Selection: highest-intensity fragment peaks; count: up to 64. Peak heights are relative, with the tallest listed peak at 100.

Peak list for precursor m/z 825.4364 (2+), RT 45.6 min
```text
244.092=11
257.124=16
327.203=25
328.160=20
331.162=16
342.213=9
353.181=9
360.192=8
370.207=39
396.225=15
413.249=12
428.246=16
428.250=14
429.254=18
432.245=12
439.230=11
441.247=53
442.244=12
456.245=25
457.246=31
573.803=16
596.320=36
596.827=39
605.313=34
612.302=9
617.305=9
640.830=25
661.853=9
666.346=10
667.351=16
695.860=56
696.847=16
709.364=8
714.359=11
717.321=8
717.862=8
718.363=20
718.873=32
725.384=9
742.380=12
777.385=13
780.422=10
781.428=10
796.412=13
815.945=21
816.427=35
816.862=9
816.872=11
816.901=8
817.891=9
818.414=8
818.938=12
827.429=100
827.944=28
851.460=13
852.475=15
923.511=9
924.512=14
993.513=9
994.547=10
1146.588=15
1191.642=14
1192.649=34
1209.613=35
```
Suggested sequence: ANAIAPGFIITDM[Oxidation]TAK - 90%
Calculated monoisotopic mass: 1648.8494 Da; Precursor mass error: +5.3 ppm; Share of listed intensity explained: 24%; From protein: 3-oxoacyl-[acyl-carrier-protein] reductase (fabG, A0A076IUR5)
Peak identities:
- 257.12: b3
- 342.21: a4
- 353.18: b4-NH3
- 370.21: b4
- 413.25: a5
- 441.25: b5
- 605.31: y11^2
- 640.83: y12^2
- 742.38: b8
- 777.39: y7-H2O
- 816.43: precursor-H2O^2
- 1209.61: y11

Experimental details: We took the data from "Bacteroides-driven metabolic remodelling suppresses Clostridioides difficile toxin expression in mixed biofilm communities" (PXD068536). The sample comes from Phocaeicola dorei CL02T00C15. The study asks how Bacteroides species change Clostridioides difficile toxin expression in mixed biofilms. Proteomics compares Phocaeicola (Bacteroides) dorei biofilms grown alone with biofilms co-cultured with C. difficile, three biological replicates each. The sample: strain: CL02T00C15; medium: SAB+ broth. Digested with trypsin. Data acquired on timsTOF Pro.